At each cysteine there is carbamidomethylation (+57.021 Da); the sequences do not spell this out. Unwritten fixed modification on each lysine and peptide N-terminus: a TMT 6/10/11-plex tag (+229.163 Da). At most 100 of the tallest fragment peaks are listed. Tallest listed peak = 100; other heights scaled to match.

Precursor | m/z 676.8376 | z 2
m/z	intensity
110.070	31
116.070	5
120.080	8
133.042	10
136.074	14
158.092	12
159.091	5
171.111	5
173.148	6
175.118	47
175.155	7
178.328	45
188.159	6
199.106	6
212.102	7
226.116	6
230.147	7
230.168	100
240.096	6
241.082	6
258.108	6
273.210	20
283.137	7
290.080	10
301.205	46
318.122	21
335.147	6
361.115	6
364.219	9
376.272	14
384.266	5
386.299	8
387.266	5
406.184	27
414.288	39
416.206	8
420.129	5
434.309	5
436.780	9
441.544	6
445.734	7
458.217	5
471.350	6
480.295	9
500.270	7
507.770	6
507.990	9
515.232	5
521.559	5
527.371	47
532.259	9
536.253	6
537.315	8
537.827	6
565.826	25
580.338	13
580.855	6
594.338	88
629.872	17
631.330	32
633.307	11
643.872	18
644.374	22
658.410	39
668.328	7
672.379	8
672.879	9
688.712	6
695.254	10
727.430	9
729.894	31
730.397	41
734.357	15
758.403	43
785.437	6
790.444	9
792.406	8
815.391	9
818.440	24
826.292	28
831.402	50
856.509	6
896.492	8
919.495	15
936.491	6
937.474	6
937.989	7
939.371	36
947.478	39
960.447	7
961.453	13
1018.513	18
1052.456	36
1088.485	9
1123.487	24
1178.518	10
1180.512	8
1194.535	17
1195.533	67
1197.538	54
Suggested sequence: ALLMCEACR (almost certain)
Elemental formula: C52[13C]4H98N15[15N]O16S3; Precursor mass error: -0.5 ppm; Matched intensity: 36%; Backbone bonds with an ion: 8 of 8; Protein match: Replication factor C subunit 3 (RFC3, P40938); Precursor neutral mass: 1351.661 Da; Residues whose order the peaks leave open: none
Fragment assignments: 133.042 [Imm-C(cam)]; 158.092 [y1-NH3]; 175.118 [y1]; 230.168 [whole tag]; 273.210 [a1]; 301.205 [b1]; 318.122 [y2-NH3]; 335.147 [y2]; 361.115 [internal-CEA]; 406.184 [y3]; 414.288 [b2]; 527.371 [b3]; 658.410 [b4]; 695.254 [y5]; 790.444 [a5]; 818.440 [b5]; 826.292 [y6]; 939.371 [y7]; 947.478 [b6]; 1018.513 [b7]; 1052.456 [y8]

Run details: The sample is from Homo sapiens. Experimental condition: material: cultured cells. Protease: trypsin. The peptide ions were fragmented by HCD; the mass spectrometer was Orbitrap Fusion Lumos.